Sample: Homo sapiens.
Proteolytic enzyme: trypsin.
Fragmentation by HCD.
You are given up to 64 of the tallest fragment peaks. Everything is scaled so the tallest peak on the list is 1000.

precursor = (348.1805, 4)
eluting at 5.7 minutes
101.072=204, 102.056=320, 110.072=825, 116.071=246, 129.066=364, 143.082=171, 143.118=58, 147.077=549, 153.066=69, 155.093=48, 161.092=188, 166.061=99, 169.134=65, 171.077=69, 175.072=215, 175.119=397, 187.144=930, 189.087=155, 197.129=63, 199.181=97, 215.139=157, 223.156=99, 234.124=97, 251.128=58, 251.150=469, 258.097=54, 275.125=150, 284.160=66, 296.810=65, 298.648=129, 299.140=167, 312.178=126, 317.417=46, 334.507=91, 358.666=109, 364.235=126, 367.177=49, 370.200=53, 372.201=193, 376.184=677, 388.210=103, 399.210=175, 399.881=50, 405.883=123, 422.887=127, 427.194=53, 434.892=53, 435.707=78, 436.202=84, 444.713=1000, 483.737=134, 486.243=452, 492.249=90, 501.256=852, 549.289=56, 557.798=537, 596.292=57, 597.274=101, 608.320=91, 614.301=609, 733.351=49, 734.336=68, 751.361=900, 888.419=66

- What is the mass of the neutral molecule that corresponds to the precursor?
  From (m/z − 1.00728) × 4 we get 1388.693 Da.

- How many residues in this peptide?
  It has 12 residues.

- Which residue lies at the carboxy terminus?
  That is arginine (R).

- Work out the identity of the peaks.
  444.713 [y7++], 187.144 [int(TL-CO)], 751.361 [y6], 501.256 [y8++], 110.072 [immonium H], 376.184 [y6++], 614.301 [y5], 147.077 [a2], 557.798 [y9++], 251.150 [int(LH)], 486.243 [y4], 175.119 [y1], 175.072 [b2], 101.072 [immonium Q], 372.201 [y9+++], 161.092 [int(ST-CO)], 399.210 [y3], 299.140 [y5-NH3++], 215.139 [int(TL)], 189.087 [int(ST)], 275.125 [int(HH)], 298.648 [y5-H2O++], 312.178 [y2], 364.235 [int(LLH)], 405.883 [y10+++], 388.210 [int(LHH)], 597.274 [y5-NH3], 223.156 [int(LH-CO)], 334.507 [y8+++], 608.320 [y10++], 492.249 [y8-H2O++], 436.202 [y7-NH3++], 435.707 [y7-H2O++], 171.077 [int(ST-H2O)], 734.336 [y6-NH3], 888.419 [y7], 296.810 [y7+++], 197.129 [int(TL-H2O)], 251.128 [y6+++], 596.292 [y5-H2O], 549.289 [y9-NH3++], 434.892 [y11+++], 733.351 [y6-H2O], 367.177 [y6-H2O++]

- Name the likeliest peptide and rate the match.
  SSTLLHHQSSHR (very high, 99%)

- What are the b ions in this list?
  b2.